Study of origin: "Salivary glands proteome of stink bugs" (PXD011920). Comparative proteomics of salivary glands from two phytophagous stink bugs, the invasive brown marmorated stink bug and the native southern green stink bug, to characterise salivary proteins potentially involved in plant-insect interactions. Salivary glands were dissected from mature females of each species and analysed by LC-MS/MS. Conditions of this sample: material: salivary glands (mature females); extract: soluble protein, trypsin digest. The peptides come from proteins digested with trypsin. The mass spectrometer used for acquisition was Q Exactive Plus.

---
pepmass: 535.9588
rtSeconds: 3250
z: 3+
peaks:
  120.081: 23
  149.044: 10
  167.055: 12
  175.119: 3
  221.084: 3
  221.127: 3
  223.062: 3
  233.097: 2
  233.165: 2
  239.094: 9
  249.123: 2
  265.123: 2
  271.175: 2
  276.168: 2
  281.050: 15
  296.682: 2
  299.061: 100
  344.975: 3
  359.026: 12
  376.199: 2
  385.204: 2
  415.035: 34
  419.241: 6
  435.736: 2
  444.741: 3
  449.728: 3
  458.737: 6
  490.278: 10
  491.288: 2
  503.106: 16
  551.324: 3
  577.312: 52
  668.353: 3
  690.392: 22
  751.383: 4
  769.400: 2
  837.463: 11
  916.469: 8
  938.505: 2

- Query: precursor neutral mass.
  Neutral mass = 3 × (m/z − 1.00728) = 1604.855 Da.

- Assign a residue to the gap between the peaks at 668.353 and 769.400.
  Gap: 101.047 | Match: threonine (T) | Residue mass: 101.048

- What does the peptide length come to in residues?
  The peptide is 14 residues long.

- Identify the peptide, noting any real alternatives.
  KHGTLMTFLSAMLR - 0.99

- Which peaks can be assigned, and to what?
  {"175.119": "y1", "419.241": "y3", "490.278": "y4", "577.312": "y5", "690.392": "y6", "837.463": "y7", "938.505": "y8", "668.353": "b6", "769.400": "b7", "385.204": "b7²⁺", "916.469": "b8", "458.737": "b8²⁺", "271.175": "y2-NH3", "751.383": "b7-H2O", "376.199": "b7-H2O²⁺", "449.728": "b8-H2O²⁺", "120.081": "Imm-F"}

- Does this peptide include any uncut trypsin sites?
  1, after K1.